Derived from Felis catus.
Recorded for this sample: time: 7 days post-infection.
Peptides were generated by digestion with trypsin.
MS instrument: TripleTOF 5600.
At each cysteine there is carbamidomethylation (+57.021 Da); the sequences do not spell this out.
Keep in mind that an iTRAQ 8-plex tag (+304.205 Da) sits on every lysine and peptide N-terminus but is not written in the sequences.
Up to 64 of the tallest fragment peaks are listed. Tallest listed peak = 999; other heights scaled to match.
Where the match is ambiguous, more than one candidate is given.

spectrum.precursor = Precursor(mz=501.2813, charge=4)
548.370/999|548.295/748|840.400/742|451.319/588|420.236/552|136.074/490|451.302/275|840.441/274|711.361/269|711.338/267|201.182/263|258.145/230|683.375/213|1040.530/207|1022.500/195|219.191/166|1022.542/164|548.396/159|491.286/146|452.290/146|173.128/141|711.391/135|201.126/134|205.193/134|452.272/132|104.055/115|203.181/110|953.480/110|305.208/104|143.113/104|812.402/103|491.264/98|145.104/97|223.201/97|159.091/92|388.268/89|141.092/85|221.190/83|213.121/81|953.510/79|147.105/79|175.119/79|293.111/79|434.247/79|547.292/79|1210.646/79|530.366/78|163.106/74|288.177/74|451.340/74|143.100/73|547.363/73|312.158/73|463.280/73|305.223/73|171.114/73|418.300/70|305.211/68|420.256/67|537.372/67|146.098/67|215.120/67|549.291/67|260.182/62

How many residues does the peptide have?
The peptide is 13 residues long.

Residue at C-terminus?
Lysine (K)

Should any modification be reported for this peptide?
No.

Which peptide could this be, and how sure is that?
DAGYEISLGLMPK, almost certain

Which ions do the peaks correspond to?
104.055: Imm-M, 136.074: Imm-Y, 171.114: int(LG), 258.145: int(SLG), 293.111: int(YE), 305.211: cleaved tag, 420.236: b1, 451.319: y1, 463.280: a2, 491.286: b2, 548.295: b3, 548.370: y2, 711.361: b4, 840.400: b5, 953.480: b6, 1022.500: b7-H2O, 1040.530: b7, 1210.646: b9